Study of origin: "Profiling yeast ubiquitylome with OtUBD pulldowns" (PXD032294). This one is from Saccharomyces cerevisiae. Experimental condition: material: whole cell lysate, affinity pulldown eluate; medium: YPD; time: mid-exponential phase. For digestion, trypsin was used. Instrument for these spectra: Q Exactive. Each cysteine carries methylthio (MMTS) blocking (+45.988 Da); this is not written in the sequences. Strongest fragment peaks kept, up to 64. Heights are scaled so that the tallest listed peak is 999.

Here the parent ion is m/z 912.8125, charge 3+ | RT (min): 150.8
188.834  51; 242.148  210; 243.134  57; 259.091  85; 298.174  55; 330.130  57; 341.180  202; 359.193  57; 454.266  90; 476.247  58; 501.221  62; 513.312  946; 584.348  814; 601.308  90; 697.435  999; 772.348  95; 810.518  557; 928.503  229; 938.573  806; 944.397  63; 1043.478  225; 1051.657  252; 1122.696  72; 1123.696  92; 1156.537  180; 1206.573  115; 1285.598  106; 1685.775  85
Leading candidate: KNTGEANNDVLEEEAAIQLIAPGIAR (fairly high)
Modified residues: none | Elemental formula: C116H194N34O42 | Explained intensity: 86% | Protein: Dol-P-Glc:Glc(2)Man(9)GlcNAc(2)-PP-Dol alpha-1,2-glucosyltransferase (DIE2, P50076) | Location: 5-30 | Observed mass: 2735.416 Da
Marked peaks: int(IQ) at 242.15; int(LE) at 243.13; int(EE) at 259.09; int(EEA) at 330.13; int(LEEE) at 501.22; y5 at 513.31; y6 at 584.35; y7 at 697.44; b14^2+ at 772.35; y8 at 810.52; y9 at 938.57; b9 at 944.40; b10 at 1043.48; y10 at 1051.66; y11 at 1122.70; y11 iso1 at 1123.70; b11 at 1156.54; b12 at 1285.60; b16 at 1685.78